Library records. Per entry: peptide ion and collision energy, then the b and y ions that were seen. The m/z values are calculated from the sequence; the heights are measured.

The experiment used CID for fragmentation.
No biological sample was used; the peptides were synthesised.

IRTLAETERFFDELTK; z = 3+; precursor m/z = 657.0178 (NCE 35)
(248.16 : 50) "y(2)"
(270.19 : 11) "b(2)"
(278.18 : 1) "b(5)++"
(303.16 : 1) "y(5)++"
(342.71 : 2) "b(6)++"
(361.24 : 42) "y(3)"
(371.24 : 5) "b(3)"
(376.69 : 2) "y(6)++"
(393.23 : 2) "b(7)++"
(450.23 : 1) "y(7)++"
(484.32 : 7) "b(4)"
(490.29 : 215) "y(4)"
(528.28 : 48) "y(8)++"
(535.80 : 27) "b(9)++"
(555.36 : 22) "b(5)"
(605.31 : 19) "y(5)"
(609.34 : 17) "b(10)++"
(643.32 : 84) "y(10)++"
(682.87 : 34) "b(11)++"
(684.40 : 102) "b(6)"
(707.85 : 5) "y(11)++"
(740.38 : 999) "b(12)++"
(743.36 : 10) "y(12)++"
(752.38 : 17) "y(6)"
(785.45 : 11) "b(7)"
(799.91 : 13) "y(13)++"
(804.90 : 616) "b(13)++"
(850.43 : 82) "y(14)++"
(861.45 : 421) "b(14)++"
(899.45 : 47) "y(7)"
(911.97 : 239) "b(15)++"
(914.49 : 45) "b(8)"
(928.48 : 3) "y(15)++"
(1055.55 : 4) "y(8)"
(1070.60 : 11) "b(9)"
(1184.59 : 2) "y(9)"
(1217.66 : 1) "b(10)"
(1285.64 : 1) "y(10)"
(1479.76 : 1) "b(12)"

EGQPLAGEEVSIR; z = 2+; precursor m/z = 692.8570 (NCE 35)
(288.20 : 29) "y(2)"
(315.13 : 125) "b(3)"
(375.24 : 183) "y(3)"
(395.21 : 7) "y(7)++"
(412.18 : 5) "b(4)"
(430.73 : 1) "y(8)++"
(474.30 : 85) "y(4)"
(487.27 : 2) "y(9)++"
(525.27 : 69) "b(5)"
(535.80 : 609) "y(10)++"
(596.30 : 211) "b(6)"
(599.82 : 46) "y(11)++"
(603.35 : 127) "y(5)"
(628.34 : 4) "y(12)++"
(653.33 : 26) "b(7)"
(732.39 : 69) "y(6)"
(782.37 : 34) "b(8)"
(789.41 : 779) "y(7)"
(860.45 : 411) "y(8)"
(911.41 : 29) "b(9)"
(973.53 : 42) "y(9)"
(1010.48 : 65) "b(10)"
(1070.58 : 999) "y(10)"
(1097.51 : 10) "b(11)"
(1210.59 : 23) "b(12)"
(1255.66 : 1) "y(12)"

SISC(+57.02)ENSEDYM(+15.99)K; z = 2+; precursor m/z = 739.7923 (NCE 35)
(288.16 : 22) "b(3)"
(294.15 : 42) "y(2)"
(394.66 : 2) "y(6)++"
(448.19 : 11) "b(4)"
(451.68 : 3) "y(7)++"
(457.21 : 113) "y(3)"
(516.20 : 1) "y(8)++"
(572.24 : 203) "y(4)"
(577.23 : 36) "b(5)"
(596.22 : 96) "y(9)++"
(639.73 : 999) "y(10)++"
(691.27 : 39) "b(6)"
(696.28 : 19) "y(11)++"
(701.28 : 90) "y(5)"
(778.30 : 19) "b(7)"
(788.31 : 159) "y(6)"
(902.36 : 220) "y(7)"
(907.35 : 36) "b(8)"
(1022.37 : 73) "b(9)"
(1031.40 : 182) "y(8)"
(1185.44 : 24) "b(10)"
(1191.43 : 107) "y(9)"
(1278.46 : 317) "y(10)"
(1332.47 : 50) "b(11)"
(1391.55 : 1) "y(11)"

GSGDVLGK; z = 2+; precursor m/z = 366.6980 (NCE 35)
(145.06 : 255) "b(2)"
(147.11 : 53) "y(1)"
(202.08 : 27) "b(3)"
(204.13 : 231) "y(2)"
(266.16 : 14) "y(5)++"
(294.67 : 73) "y(6)++"
(317.11 : 234) "b(4)"
(317.22 : 234) "y(3)"
(338.19 : 444) "y(7)++"
(416.18 : 130) "b(5)"
(416.29 : 130) "y(4)"
(529.26 : 147) "b(6)"
(531.31 : 98) "y(5)"
(586.28 : 37) "b(7)"
(588.34 : 999) "y(6)"
(675.37 : 9) "y(7)"

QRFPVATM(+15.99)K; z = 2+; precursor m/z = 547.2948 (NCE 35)
(265.15 : 6) "b(4)++"
(283.15 : 2) "y(5)++"
(285.17 : 262) "b(2)"
(294.15 : 309) "y(2)"
(314.68 : 19) "b(5)++"
(350.20 : 26) "b(6)++"
(395.20 : 423) "y(3)"
(400.72 : 139) "b(7)++"
(405.21 : 77) "y(7)++"
(432.24 : 222) "b(3)"
(466.23 : 567) "y(4)"
(474.24 : 427) "b(8)++"
(483.27 : 197) "y(8)++"
(529.29 : 999) "b(4)"
(565.30 : 51) "y(5)"
(628.36 : 877) "b(5)"
(662.35 : 270) "y(6)"
(699.39 : 947) "b(6)"
(800.44 : 625) "b(7)"
(809.42 : 344) "y(7)"
(947.48 : 593) "b(8)"
(965.52 : 215) "y(8)"

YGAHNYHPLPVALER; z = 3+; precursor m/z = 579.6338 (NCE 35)
(175.12 : 6) "y(1)"
(209.13 : 2) "y(3)++"
(221.09 : 11) "b(2)"
(272.12 : 2) "b(5)++"
(292.13 : 3) "b(3)"
(304.16 : 4) "y(2)"
(342.71 : 159) "y(6)++"
(399.25 : 15) "y(7)++"
(417.25 : 19) "y(3)"
(422.18 : 148) "b(7)++"
(429.19 : 14) "b(4)"
(447.77 : 121) "y(8)++"
(470.71 : 141) "b(8)++"
(488.28 : 69) "y(4)"
(516.30 : 19) "y(9)++"
(527.25 : 623) "b(9)++"
(543.23 : 21) "b(5)"
(587.35 : 19) "y(5)"
(597.84 : 14) "y(10)++"
(625.31 : 25) "b(11)++"
(654.86 : 32) "y(11)++"
(660.83 : 12) "b(12)++"
(684.40 : 999) "y(6)"
(706.29 : 26) "b(6)"
(717.37 : 15) "b(13)++"
(723.39 : 80) "y(12)++"
(758.90 : 37) "y(13)++"
(781.89 : 35) "b(14)++"
(787.42 : 49) "y(14)++"
(797.49 : 22) "y(7)"
(843.35 : 250) "b(7)"
(894.54 : 92) "y(8)"
(940.41 : 3) "b(8)"
(1031.60 : 2) "y(9)"
(1053.49 : 37) "b(9)"
(1150.54 : 1) "b(10)"
(1194.66 : 1) "y(10)"
(1320.65 : 1) "b(12)"
(1433.73 : 1) "b(13)"

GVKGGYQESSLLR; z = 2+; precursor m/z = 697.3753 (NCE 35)
(285.19 : 13) "b(3)"
(288.20 : 14) "y(2)"
(342.21 : 40) "b(4)"
(399.24 : 19) "b(5)"
(401.29 : 13) "y(3)"
(410.20 : 3) "b(8)++"
(416.73 : 1) "y(7)++"
(453.72 : 4) "b(9)++"
(488.32 : 31) "y(4)"
(497.24 : 2) "b(10)++"
(498.26 : 5) "y(8)++"
(526.77 : 1) "y(9)++"
(553.78 : 7) "b(11)++"
(555.28 : 1) "y(10)++"
(562.30 : 47) "b(6)"
(575.35 : 125) "y(5)"
(619.33 : 999) "y(11)++"
(668.86 : 56) "y(12)++"
(690.36 : 22) "b(7)"
(704.39 : 68) "y(6)"
(819.40 : 36) "b(8)"
(832.45 : 151) "y(7)"
(906.43 : 15) "b(9)"
(993.46 : 11) "b(10)"
(995.52 : 79) "y(8)"
(1052.54 : 148) "y(9)"
(1106.55 : 15) "b(11)"
(1109.56 : 620) "y(10)"
(1219.63 : 46) "b(12)"
(1237.65 : 31) "y(11)"
(1336.72 : 1) "y(12)"

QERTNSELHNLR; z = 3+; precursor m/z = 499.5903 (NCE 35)
(175.12 : 59) "y(1)"
(201.63 : 4) "y(3)++"
(207.61 : 7) "b(3)++"
(258.11 : 18) "b(2)"
(258.13 : 18) "b(4)++"
(270.16 : 413) "y(4)++"
(288.20 : 97) "y(2)"
(315.15 : 13) "b(5)++"
(326.70 : 570) "y(5)++"
(358.67 : 20) "b(6)++"
(391.22 : 69) "y(6)++"
(402.25 : 599) "y(3)"
(414.21 : 396) "b(3)"
(423.19 : 119) "b(7)++"
(434.74 : 82) "y(7)++"
(479.73 : 115) "b(8)++"
(491.76 : 48) "y(8)++"
(515.26 : 15) "b(4)"
(539.30 : 999) "y(4)"
(542.28 : 31) "y(9)++"
(548.26 : 144) "b(9)++"
(605.28 : 93) "b(10)++"
(620.33 : 115) "y(10)++"
(629.30 : 76) "b(5)"
(652.39 : 391) "y(5)"
(661.83 : 84) "b(11)++"
(684.85 : 96) "y(11)++"
(716.33 : 56) "b(6)"
(781.43 : 55) "y(6)"
(845.37 : 383) "b(7)"
(868.46 : 22) "y(7)"
(958.46 : 183) "b(8)"
(982.51 : 1) "y(8)"
(1083.55 : 1) "y(9)"

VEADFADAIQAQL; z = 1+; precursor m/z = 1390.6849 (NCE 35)
(415.18 : 9) "b(4)"
(459.26 : 26) "y(4)"
(562.25 : 13) "b(5)"
(572.34 : 34) "y(5)"
(633.29 : 98) "b(6)"
(643.38 : 38) "y(6)"
(748.31 : 69) "b(7)"
(758.40 : 32) "y(7)"
(819.35 : 231) "b(8)"
(829.44 : 40) "y(8)"
(932.44 : 768) "b(9)"
(976.51 : 48) "y(9)"
(1060.49 : 474) "b(10)"
(1091.54 : 26) "y(10)"
(1131.53 : 999) "b(11)"
(1162.57 : 66) "y(11)"
(1259.59 : 945) "b(12)"
(1291.62 : 3) "y(12)"

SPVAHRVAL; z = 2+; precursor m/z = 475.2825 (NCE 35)
(185.09 : 103) "b(2)"
(203.14 : 39) "y(2)"
(229.66 : 1) "y(4)++"
(284.16 : 228) "b(3)"
(298.19 : 93) "y(5)++"
(302.21 : 20) "y(3)"
(324.68 : 140) "b(6)++"
(333.71 : 90) "y(6)++"
(355.20 : 190) "b(4)"
(374.22 : 483) "b(7)++"
(383.24 : 337) "y(7)++"
(409.74 : 999) "b(8)++"
(431.77 : 489) "y(8)++"
(458.31 : 298) "y(4)"
(492.26 : 72) "b(5)"
(595.37 : 742) "y(5)"
(648.36 : 102) "b(6)"
(666.40 : 950) "y(6)"
(747.43 : 70) "b(7)"
(765.47 : 298) "y(7)"
(818.46 : 20) "b(8)"
(862.53 : 4) "y(8)"

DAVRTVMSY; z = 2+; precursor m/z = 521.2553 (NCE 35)
(182.08 : 301) "y(1)"
(187.07 : 46) "b(2)"
(221.62 : 1) "b(4)++"
(269.11 : 667) "y(2)"
(286.14 : 56) "b(3)"
(321.68 : 5) "b(6)++"
(378.69 : 1) "y(6)++"
(387.20 : 18) "b(7)++"
(400.15 : 366) "y(3)"
(428.22 : 37) "y(7)++"
(430.72 : 149) "b(8)++"
(442.24 : 100) "b(4)"
(463.74 : 10) "y(8)++"
(499.22 : 48) "y(4)"
(543.29 : 46) "b(5)"
(600.27 : 72) "y(5)"
(642.36 : 521) "b(6)"
(756.37 : 197) "y(6)"
(773.40 : 999) "b(7)"
(855.44 : 103) "y(7)"
(860.43 : 564) "b(8)"
(926.48 : 1) "y(8)"